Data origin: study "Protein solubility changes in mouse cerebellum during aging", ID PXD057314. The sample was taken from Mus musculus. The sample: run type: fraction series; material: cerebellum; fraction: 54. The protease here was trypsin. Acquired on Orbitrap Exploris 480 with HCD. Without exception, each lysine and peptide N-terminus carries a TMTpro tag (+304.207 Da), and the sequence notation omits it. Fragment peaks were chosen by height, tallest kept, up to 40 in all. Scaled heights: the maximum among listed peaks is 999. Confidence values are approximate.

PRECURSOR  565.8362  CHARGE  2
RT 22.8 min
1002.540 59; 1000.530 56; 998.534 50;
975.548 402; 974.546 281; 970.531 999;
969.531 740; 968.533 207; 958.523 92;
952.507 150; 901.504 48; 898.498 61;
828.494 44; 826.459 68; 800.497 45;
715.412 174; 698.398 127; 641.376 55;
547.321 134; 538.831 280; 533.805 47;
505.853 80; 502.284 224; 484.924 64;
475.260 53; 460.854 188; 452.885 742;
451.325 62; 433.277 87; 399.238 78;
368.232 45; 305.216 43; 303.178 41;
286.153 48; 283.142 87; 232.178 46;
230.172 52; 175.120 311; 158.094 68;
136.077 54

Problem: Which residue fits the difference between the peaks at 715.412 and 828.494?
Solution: The observed gap, 113.082, agrees with the residue mass of leucine or isoleucine (L/I), 113.084.

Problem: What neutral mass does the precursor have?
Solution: The calculation (m/z − 1.00728) × 2 returns 1129.658 Da.

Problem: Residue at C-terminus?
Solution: It is arginine (R).

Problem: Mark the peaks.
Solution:
m/z 175.120: y1 +R
m/z 303.178: y3 +GA
m/z 641.376: y7
m/z 698.398: y8 +G
m/z 433.277: b1 +Q
m/z 547.321: b3 +GG
m/z 715.412: b5 +PA
m/z 828.494: b6 +I
m/z 158.094: y1-NH3
m/z 286.153: y3-NH3
m/z 399.238: y4-NH3
m/z 800.497: a6
m/z 305.216: cleaved tag

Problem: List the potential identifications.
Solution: QGGPAIGAR
Confidence in the match: very strong, 99%

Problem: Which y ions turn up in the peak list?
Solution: y1, y3, y7 and y8.

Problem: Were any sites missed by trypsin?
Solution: No missed cleavages.